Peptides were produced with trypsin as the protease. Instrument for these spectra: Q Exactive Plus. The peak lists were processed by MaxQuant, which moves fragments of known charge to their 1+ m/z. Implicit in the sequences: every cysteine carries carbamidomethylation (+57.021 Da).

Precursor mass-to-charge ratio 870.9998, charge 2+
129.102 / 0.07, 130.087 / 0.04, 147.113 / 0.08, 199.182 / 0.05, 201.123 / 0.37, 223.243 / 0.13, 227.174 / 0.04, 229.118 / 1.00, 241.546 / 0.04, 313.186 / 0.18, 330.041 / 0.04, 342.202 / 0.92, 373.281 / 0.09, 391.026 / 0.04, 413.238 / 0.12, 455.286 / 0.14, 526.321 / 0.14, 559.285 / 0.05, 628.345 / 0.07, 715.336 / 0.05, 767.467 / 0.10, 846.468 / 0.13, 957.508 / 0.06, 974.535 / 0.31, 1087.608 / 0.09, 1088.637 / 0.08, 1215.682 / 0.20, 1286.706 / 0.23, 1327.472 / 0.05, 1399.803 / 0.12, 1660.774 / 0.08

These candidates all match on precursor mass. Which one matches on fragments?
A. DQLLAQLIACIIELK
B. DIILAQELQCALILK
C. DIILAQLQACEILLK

DIILAQLQACEILLK (C). b and y ions matched in the spectrum: 2 for A, 10 for B and 13 for C.

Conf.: confident
Fragment annotation: 147.113: y1 | 373.281: y3 | 846.468: y7 | 974.535: y8 | 1087.608: y9 | 1215.682: y10 | 1286.706: y11 | 1399.803: y12 | 229.118: b2 | 342.202: b3 | 455.286: b4 | 526.321: b5 | 767.467: b7 | 129.102: y1-H2O | 130.087: y1-NH3 | 957.508: y8-NH3 | 201.123: a2 | 199.182: internal II-CO | 227.174: internal II | 313.186: internal LAQ